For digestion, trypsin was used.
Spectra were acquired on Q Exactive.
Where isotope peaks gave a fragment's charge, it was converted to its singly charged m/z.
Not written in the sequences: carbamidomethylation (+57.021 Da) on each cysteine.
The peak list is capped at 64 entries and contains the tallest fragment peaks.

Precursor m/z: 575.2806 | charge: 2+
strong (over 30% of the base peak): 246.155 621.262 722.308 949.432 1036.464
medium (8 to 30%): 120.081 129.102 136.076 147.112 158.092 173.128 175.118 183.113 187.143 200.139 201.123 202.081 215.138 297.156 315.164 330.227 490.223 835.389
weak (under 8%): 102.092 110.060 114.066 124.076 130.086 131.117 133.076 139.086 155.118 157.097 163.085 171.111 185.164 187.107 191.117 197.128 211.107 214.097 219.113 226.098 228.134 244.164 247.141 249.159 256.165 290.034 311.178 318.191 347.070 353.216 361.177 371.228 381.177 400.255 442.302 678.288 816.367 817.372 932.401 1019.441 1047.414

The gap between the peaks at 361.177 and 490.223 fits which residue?
The residue matching the gap of 129.046 is glutamate (E), residue mass 129.043.

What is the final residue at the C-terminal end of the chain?
That is arginine (R).

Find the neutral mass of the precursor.
1148.547 Da, the result of (m/z minus 1.00728) times 2.

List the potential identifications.
ISNLTMEDAR, 99%

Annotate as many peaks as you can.
mz,ion
158.092,y1-NH3
173.128,a2
175.118,y1
183.113,b2-H2O
187.143,int. LT-CO
197.128,int. LT-H2O
200.139,int. NL-CO
201.123,b2
202.081,int. SN
215.138,int. LT
228.134,int. NL
246.155,y2
297.156,b3-H2O
315.164,b3
361.177,y3
490.223,y4
621.262,y5
722.308,y6
817.372,y7-H2O
835.389,y7
932.401,y8-NH3
949.432,y8
1019.441,y9-NH3
1036.464,y9

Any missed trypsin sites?
Missed sites: 0.

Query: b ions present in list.
b2 and b3.

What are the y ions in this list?
y1, y2, y3, y4, y5, y6, y7, y8 and y9.

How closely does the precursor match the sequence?
Since the calculated m/z is 575.2821, the error works out to -2.5 ppm.